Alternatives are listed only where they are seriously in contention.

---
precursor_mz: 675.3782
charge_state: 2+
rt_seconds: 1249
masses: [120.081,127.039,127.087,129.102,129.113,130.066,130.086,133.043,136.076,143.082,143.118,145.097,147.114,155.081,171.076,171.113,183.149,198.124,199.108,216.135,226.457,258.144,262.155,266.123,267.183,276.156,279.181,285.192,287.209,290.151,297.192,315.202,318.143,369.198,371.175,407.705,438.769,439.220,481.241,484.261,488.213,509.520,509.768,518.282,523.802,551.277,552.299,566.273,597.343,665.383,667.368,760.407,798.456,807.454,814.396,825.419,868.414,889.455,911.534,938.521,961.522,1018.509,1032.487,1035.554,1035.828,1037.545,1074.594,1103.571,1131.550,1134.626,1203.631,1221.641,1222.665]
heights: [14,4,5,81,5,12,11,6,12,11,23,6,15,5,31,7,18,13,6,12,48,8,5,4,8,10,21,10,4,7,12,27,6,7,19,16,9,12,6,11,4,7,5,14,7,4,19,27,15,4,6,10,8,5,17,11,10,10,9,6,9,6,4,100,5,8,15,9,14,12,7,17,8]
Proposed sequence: KSVPLC(cam)ILYEK
Assignment confidence: 99%
Other possibilities: n/a
Modifications: carbamidomethylation on C6; Theoretical neutral mass: 1348.7425 Da; Precursor error: -0.5 ppm; Intensity explained: 53%; Bond coverage: 9 of 10; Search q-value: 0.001; Taxon: Homo sapiens; Measured neutral mass: 1348.742 Da; Peptide ends: one end was not made by the enzyme; Order taken from the database: P4-L5
Matched peaks: 129.102 [y1-H2O]; 130.086 [y1-NH3]; 133.043 [Imm-C(cam)]; 136.076 [Imm-Y]; 147.114 [y1]; 198.124 [b2-H2O]; 199.108 [b2-NH3]; 216.135 [b2]; 258.144 [y2-H2O]; 276.156 [y2]; 287.209 [a3]; 297.192 [b3-H2O]; 315.202 [b3]; 371.175 [int PLC(cam)]; 439.220 [y3]; 484.261 [int PLC(cam)I]; 509.768 [y8-NH3(2+)]; 518.282 [y8(2+)]; 552.299 [y4]; 597.343 [int PLC(cam)IL]; 665.383 [y5]; 667.368 [b6-H2O]; 760.407 [int PLC(cam)ILY]; 798.456 [b7]; 825.419 [y6]; 911.534 [b8]; 1035.554 [y8]; 1074.594 [b9]; 1134.626 [y9]; 1203.631 [b10]; 1221.641 [y10]

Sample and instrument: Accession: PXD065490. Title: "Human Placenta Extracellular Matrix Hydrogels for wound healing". Material from Homo sapiens was analysed. The sample: material: decellularized placental extracellular matrix. The digestion used trypsin. These spectra were measured on Orbitrap Exploris 480.